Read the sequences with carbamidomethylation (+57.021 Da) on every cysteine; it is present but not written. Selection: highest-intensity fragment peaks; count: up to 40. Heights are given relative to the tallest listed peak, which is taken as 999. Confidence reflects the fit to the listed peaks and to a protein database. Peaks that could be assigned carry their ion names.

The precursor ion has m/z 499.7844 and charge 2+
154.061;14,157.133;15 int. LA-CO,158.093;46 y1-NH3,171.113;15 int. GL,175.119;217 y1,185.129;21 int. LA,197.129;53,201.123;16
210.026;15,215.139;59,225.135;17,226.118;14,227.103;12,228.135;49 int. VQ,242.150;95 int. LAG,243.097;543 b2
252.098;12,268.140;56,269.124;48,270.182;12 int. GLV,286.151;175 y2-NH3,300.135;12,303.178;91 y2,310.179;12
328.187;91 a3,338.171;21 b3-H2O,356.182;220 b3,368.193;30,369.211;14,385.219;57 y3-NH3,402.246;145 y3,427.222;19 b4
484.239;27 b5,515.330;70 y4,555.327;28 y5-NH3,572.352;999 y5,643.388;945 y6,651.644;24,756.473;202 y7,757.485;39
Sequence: (+42.01)-AELAGLVQR
Posterior probability: 0.99
Intensity explained: 90%; Bond coverage: 7 of 8; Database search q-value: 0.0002

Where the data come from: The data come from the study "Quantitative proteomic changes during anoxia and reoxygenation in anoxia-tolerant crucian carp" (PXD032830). Sample details: organism: Carassius carassius. For digestion, trypsin was used. Source instrument: Q Exactive.